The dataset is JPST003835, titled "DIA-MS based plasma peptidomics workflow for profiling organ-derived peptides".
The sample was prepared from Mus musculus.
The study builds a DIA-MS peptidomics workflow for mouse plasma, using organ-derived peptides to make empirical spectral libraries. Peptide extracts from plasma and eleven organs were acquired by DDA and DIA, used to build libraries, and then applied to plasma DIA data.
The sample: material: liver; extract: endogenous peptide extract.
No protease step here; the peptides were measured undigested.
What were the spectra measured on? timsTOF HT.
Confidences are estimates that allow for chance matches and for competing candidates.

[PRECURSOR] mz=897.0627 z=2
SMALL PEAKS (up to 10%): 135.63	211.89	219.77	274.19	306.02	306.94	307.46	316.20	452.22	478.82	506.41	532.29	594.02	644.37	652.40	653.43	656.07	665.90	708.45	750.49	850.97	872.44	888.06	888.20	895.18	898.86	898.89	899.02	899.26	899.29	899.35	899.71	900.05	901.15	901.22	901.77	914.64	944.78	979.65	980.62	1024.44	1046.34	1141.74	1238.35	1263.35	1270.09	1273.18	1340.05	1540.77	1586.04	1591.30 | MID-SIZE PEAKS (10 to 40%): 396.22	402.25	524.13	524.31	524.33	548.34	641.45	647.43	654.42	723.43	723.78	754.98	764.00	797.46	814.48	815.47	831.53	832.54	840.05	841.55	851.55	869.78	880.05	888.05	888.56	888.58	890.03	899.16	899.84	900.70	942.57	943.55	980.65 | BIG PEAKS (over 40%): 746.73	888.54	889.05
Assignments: 402.25 = y3, 644.37 = y5, 814.48 = y7, 942.57 = y8, 396.22 = b5, 524.31 = b6, 652.40 = b7, 851.55 = b9, 979.65 = b10, 797.46 = y7-NH3, 754.98 = y14-NH3²⁺, 888.06 = parent-H2O²⁺, 888.54 = parent-NH3²⁺, 889.05 = parent-NH3²⁺+i
Peptide call: APVAGKKAKKGILERLN
Conf.: fairly confident, 90%
Could also be: none in contention
Calculated mass: 1792.1047 Da
Precursor mass error: +3.4 ppm
Share of listed intensity explained: 33%
Backbone bonds with an ion: 7 of 16
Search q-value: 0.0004
Measured neutral mass: 1792.111 Da